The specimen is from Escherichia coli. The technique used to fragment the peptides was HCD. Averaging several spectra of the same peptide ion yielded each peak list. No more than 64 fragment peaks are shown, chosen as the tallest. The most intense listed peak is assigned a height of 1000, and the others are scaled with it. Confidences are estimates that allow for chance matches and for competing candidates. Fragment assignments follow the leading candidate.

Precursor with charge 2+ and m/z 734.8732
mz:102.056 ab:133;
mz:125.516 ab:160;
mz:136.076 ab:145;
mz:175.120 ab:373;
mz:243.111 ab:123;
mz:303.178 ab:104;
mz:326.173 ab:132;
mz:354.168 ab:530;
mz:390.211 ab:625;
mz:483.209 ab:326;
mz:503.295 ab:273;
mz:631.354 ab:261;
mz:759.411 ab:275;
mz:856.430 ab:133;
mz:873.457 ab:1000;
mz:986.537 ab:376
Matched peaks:
  175.120 y1
  303.178 y2
  390.211 y3
  503.295 y4
  631.354 y5
  759.411 y6
  873.457 y7
  986.537 y8
  354.168 b3
  483.209 b4
  856.430 y7-NH3
  326.173 a3
  243.111 internal-NQ
  102.056 imm(E)
Peptide call: Q(pyro)ELEINQQLSQR
Estimated probability: 99%
Elemental formula: C61H101N19O23 | Theoretical neutral mass: 1467.7318 Da | Share of listed intensity explained: 94% | Bonds covered: 9 of 11 | Source protein: Mechanosensitive channel MscK (mscK, P77338) | Residues whose order the peaks leave open: Q1-L3